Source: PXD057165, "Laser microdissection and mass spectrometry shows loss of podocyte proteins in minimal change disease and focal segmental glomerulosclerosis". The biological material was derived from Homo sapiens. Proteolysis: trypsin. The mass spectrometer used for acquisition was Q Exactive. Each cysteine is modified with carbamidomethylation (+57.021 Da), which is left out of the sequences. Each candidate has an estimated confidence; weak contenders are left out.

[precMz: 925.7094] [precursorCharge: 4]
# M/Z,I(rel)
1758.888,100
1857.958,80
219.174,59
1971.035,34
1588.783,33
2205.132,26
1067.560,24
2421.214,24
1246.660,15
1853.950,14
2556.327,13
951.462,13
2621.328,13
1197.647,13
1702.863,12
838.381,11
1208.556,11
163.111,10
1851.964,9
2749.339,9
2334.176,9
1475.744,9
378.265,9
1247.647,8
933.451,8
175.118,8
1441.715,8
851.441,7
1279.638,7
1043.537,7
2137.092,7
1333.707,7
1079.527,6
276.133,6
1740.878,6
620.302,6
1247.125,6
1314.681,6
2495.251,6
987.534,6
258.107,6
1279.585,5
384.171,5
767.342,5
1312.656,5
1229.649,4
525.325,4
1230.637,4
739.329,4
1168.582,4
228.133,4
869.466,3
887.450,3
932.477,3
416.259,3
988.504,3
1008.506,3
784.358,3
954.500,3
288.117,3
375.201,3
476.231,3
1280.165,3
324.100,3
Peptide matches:
#1 FQSSAVM[+15.9949]ALQEASEAYLVGLFEDTNLCAIHAK[+14.0157]R 85%
Calculated mass: 3698.8073 Da; Intensity explained: 65%; Bonds covered: 22 of 32; Taxon: Homo sapiens; Precursor neutral mass: 3698.808 Da; Residues whose order the peaks leave open: F1-Q2, S3-V6, T24-L26, C27-I29, H30-K32
Interpreted peaks: 175.118 (y1+), 228.133 (internal NL), 258.107 (internal QE), 276.133 (b2+), 288.117 (internal EAS), 525.325 (y4+), 620.302 (b6+), 767.342 (b7+), 838.381 (b8+), 851.441 (y14++), 869.466 (y7+), 933.451 (b9-H2O+), 951.462 (b9+), 1067.560 (y18++), 1079.527 (b10+), 1197.647 (y10+), 1208.556 (b11+), 1279.585 (b12+), 1312.656 (y11+), 1441.715 (y12+), 1588.783 (y13+), 1740.878 (y15-H2O+), 1758.888 (y15+), 1857.958 (y16+), 1971.035 (y17+), 2205.132 (y19+), 2334.176 (y20+), 2421.214 (y21+), 2621.328 (y23+), 2749.339 (y24+)